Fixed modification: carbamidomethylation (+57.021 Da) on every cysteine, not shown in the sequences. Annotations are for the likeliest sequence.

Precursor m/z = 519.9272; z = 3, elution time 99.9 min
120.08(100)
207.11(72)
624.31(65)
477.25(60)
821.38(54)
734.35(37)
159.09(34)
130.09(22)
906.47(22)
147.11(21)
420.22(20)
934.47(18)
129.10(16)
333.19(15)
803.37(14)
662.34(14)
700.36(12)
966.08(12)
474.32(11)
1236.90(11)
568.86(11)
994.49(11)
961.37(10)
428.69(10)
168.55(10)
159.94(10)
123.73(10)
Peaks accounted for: 147.11 is y1 +K; 333.19 is y2 +W; 420.22 is y3 +S; 477.25 is y4 +G; 624.31 is y5 +F; 662.34 is y11++; 734.35 is b6; 821.38 is b7 +S; 934.47 is b8 +L; 129.10 is y1-H2O; 130.09 is y1-NH3; 803.37 is b7-H2O; 207.11 is a2; 906.47 is a8; 120.08 is imm. F; 159.09 is imm. W
Plausible peptides:
- SFDRLDSLFGSWK [near certain, 99%]
Modifications: none; Molecular formula: C72H104N18O21; Calculated monoisotopic mass: 1556.7623 Da; Cleavages seen: 8 of 12; Stretches of unproven order: S1-F2, D3-D6

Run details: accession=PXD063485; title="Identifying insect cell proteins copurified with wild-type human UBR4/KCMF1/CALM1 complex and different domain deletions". The sample is from Trichoplusia ni. Sample details: strain: High Five cells; material: purified recombinant human UBR4/KCMF1/CALM1 complex with copurified insect proteins; extract: HisTrap affinity and size-exclusion purification. enzyme=trypsin. Fragmentation: HCD; instrument: Orbitrap Exploris 480.